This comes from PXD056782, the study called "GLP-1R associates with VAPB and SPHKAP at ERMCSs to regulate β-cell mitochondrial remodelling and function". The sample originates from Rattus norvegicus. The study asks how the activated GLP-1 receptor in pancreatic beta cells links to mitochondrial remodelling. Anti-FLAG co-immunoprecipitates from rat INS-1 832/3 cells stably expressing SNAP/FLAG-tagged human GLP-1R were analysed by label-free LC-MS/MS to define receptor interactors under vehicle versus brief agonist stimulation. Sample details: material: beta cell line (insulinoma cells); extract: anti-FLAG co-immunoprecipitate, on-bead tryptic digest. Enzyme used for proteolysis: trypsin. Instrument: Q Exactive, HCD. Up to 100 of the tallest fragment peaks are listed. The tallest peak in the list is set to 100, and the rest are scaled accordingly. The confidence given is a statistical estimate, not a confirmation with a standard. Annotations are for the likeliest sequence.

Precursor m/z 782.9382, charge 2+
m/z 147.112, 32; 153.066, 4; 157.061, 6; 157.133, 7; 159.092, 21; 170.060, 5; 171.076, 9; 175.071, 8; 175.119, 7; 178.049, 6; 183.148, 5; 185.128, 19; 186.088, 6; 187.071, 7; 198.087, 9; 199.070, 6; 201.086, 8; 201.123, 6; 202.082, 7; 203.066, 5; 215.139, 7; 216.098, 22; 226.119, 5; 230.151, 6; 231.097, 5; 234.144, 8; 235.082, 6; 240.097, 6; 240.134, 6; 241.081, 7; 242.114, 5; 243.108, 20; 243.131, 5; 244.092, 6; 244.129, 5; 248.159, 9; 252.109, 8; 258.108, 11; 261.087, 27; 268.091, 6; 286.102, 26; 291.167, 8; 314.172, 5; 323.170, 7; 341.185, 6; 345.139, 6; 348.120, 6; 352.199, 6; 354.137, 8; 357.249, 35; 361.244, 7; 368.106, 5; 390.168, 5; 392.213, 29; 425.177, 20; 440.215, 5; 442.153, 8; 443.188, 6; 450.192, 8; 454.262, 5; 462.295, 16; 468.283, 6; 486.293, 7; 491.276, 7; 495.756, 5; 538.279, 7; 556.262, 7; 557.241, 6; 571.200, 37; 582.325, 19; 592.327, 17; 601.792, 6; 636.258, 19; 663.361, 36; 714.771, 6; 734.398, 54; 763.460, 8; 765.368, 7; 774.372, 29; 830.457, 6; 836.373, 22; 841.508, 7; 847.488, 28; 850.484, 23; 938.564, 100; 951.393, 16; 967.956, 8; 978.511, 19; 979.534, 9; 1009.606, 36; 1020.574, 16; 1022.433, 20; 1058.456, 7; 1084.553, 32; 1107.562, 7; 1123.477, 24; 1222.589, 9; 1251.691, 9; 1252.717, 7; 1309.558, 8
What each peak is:
147.112	y1
357.249	y3
841.508	y8
938.564	y9
1009.606	y10
1251.691	y13
185.128	b2
314.172	b3
556.262	b6
468.283	y4-NH3
157.133	a2
226.119	internal AAT-H2O
240.097	internal AEG-H2O
240.134	internal APA
243.108	internal GGQ
244.092	internal EGG
244.129	internal AAT
258.108	internal AEG
454.262	internal PAATL
582.325	internal PAATLQ
Peptide call: LAEGGQAPAATLQPLK, probability 90%
PTMs: none | Formula: C69H117N19O22 | Explained intensity: 27% | Cleavages seen: 7 of 15 | Protein match: Ribonuclease P/MRP subunit p38 (Rpp38, A0A8I6ACC6) | Protein positions: 243-258 | Organism: Rattus norvegicus